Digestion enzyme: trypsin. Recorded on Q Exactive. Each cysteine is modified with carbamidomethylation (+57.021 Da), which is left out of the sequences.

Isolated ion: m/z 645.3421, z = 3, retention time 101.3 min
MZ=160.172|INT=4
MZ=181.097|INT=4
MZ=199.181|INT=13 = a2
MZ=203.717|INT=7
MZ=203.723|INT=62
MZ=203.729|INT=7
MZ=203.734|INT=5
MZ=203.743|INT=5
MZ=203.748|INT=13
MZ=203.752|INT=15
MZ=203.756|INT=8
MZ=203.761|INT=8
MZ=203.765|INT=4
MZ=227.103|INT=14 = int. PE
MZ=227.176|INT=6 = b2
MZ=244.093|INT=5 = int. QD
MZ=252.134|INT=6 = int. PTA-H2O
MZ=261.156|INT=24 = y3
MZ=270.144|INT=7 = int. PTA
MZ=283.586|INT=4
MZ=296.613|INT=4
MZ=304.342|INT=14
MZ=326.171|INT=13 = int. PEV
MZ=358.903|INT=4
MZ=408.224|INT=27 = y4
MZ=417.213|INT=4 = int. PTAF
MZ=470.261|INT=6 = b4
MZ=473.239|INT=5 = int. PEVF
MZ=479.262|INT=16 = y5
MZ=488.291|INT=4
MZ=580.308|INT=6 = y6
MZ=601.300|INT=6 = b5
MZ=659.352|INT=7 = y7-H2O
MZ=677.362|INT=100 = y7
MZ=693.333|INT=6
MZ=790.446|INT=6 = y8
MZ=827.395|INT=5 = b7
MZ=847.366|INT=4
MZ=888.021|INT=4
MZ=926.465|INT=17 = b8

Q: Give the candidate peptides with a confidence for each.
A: LLQDMPEVFAIPTAFGGK, probability 0.99

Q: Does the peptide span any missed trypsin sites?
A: It has none.

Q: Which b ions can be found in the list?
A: b2, b4, b5, b7 and b8.